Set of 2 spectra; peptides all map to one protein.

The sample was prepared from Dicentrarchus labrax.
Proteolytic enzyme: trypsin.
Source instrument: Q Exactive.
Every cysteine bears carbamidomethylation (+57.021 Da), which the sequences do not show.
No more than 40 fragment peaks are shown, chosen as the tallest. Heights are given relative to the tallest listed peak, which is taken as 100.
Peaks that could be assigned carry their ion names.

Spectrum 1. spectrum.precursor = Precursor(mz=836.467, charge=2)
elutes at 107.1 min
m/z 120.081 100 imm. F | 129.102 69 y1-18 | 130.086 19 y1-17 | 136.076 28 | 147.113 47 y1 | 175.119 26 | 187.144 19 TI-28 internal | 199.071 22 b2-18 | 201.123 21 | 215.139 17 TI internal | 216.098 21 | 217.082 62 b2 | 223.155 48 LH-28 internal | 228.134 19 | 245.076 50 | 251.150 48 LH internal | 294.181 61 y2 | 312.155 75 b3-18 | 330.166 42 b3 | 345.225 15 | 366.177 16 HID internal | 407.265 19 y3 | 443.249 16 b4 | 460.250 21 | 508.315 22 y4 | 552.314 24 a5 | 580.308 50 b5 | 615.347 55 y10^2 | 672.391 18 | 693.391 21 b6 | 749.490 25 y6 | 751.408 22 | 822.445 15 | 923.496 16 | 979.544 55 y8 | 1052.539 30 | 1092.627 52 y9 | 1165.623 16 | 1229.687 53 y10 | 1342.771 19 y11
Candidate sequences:
* DTILHIDDKLTLFK | 0.99
Apparently also in the isolation window: DEFTNTCAADSEIETAYKDVAR [z=3] - y1 175.119, b2 245.076, y3 345.225, y4 460.250, y6 751.408, y7 822.445, y8 923.496, y9 1052.539, y10 1165.623

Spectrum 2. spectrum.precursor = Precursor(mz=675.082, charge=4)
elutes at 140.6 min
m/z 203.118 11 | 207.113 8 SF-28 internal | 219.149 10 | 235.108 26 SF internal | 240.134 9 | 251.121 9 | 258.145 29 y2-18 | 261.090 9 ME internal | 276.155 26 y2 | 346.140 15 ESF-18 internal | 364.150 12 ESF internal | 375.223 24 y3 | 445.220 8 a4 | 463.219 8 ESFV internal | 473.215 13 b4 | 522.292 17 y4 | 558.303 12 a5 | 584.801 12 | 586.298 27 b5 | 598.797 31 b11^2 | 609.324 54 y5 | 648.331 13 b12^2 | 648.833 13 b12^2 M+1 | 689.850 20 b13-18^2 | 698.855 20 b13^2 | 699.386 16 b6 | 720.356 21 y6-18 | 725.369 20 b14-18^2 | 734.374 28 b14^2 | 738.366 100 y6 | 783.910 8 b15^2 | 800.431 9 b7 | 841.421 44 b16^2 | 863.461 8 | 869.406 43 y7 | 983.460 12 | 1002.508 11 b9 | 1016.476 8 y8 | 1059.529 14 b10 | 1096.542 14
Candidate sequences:
* FTSHLLTMAGHVTAVDFMESFVEK | 0.99

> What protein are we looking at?
phosphoethanolamine N-methyltransferase (pmt, A0A8C4GPJ6).

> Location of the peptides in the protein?
FTSHLLTMAGHVTAVDFMESFVEK (60-83), DTILHIDDKLTLFK (354-367).

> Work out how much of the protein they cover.
Of 518 residues, they cover 38 (7%).